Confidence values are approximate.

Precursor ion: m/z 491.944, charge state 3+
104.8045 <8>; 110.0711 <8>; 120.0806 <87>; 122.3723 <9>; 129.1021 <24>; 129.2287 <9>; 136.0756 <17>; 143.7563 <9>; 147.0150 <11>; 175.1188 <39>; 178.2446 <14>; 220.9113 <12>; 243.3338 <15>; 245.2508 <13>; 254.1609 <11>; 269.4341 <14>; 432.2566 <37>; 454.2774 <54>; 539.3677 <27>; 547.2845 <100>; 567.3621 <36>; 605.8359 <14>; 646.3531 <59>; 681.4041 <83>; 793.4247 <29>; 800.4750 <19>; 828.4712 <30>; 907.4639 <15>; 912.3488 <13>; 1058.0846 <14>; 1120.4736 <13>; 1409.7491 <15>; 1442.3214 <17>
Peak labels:
- 175.1188: y1 +R
- 432.2566: y3 +KE
- 547.2845: y4 +D
- 646.3531: y5 +V
- 793.4247: y6 +F
- 907.4639: y7 +N
- 254.1609: b2 +RP
- 454.2774: b4 +IS
- 567.3621: b5 +I
- 681.4041: b6 +N
- 828.4712: b7 +F
- 539.3677: a5
- 800.4750: a7
- 120.0806: imm F
Plausible peptides:
1. RPISINFVDKER [99%]
PTMs: none | Molecular formula: C65H108N20O19 | Calculated mass: 1472.8100 Da | Bond coverage: 8 of 11 | Neutral mass: 1472.810 Da | Order taken from the database: R1-P2, I3-S4, K10-E11

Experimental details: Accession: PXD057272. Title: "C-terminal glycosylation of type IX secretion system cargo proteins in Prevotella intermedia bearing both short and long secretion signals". Origin (species): Prevotella intermedia ATCC 25611 = DSM 20706. Experimental condition: strain: ATCC 25611; medium: brain-heart infusion and tryptic soy broth with hemin, vitamin K and cysteine; time: 24 h growth. Enzyme used for proteolysis: trypsin. Instrument of acquisition: Orbitrap Fusion Lumos.